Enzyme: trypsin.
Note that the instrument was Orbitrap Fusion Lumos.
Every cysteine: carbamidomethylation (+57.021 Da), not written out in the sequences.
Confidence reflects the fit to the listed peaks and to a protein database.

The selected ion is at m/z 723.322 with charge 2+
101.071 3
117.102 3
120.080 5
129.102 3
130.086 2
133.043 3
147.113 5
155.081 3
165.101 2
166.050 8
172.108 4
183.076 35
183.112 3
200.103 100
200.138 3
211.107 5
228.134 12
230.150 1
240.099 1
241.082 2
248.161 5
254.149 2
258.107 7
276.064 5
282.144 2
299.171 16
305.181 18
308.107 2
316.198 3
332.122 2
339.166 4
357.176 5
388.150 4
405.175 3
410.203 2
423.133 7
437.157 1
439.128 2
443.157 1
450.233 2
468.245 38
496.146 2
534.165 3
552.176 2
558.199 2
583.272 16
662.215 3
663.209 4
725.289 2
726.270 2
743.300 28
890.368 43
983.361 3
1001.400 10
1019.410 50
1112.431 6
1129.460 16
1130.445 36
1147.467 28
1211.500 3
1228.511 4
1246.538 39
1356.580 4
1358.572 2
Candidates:
1. AQVQEFCDYGTK 99%
Modified residues: only the fixed ones
Chemical formula: C62H92N16O22S
Bonds covered: 10 of 11
Neutral mass: 1444.629 Da
Ions assigned: 101.071 immonium Q | 120.080 immonium F | 129.102 y1-H2O | 130.086 y1-NH3 | 133.043 immonium C(cam) | 147.113 y1 | 172.108 a2 | 183.076 b2-NH3 | 200.103 b2 | 200.138 internal QV-CO | 228.134 internal QV | 230.150 y2-H2O | 240.099 internal QE-H2O | 248.161 y2 | 258.107 internal QE | 276.064 internal CD | 282.144 b3-NH3 | 299.171 b3 | 305.181 y3 | 308.107 internal FC | 339.166 internal VQE-H2O | 357.176 internal VQE | 405.175 internal QEF | 410.203 b4-NH3 | 423.133 internal FCD | 439.128 internal CDY | 450.233 y4-H2O | 468.245 y4 | 496.146 internal CDYG | 552.176 internal EFCD | 583.272 y5 | 725.289 y6-H2O | 726.270 y6-NH3 | 743.300 y6 | 890.368 y7 | 1001.400 y8-H2O | 1019.410 y8 | 1129.460 y9-H2O | 1130.445 y9-NH3 | 1147.467 y9 | 1246.538 y10 | 1356.580 y11-H2O